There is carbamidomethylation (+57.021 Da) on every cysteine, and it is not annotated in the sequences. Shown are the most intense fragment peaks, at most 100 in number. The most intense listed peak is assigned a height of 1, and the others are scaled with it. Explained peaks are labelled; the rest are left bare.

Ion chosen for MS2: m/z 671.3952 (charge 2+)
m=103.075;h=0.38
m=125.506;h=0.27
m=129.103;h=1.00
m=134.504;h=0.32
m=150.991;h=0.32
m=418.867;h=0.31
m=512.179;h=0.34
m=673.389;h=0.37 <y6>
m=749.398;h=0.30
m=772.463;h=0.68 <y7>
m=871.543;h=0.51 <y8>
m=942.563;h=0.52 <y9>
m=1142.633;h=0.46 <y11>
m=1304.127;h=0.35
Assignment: KAEAAVVAVAEKR (strong)
Molecular formula: C58H104N18O18
Monoisotopic mass: 1340.7776 Da
Mass error: -1.3 ppm
Intensity explained: 41%
Bonds covered: 5 of 12
Taxon: Homo sapiens
Order taken from the database: K1-A2, E3-A4, A8-R13

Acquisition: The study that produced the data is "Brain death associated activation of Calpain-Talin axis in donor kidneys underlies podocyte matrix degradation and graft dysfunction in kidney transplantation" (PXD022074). Source species: Homo sapiens. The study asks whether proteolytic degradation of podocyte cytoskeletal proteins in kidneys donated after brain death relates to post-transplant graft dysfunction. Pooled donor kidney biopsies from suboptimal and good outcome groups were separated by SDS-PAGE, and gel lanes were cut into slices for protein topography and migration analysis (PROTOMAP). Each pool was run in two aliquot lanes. Sample details: run type: fraction series; material: kidney cortex biopsy, pooled; fraction: gel slice 22. The sample was digested using trypsin. Spectrometer: Q Exactive HF.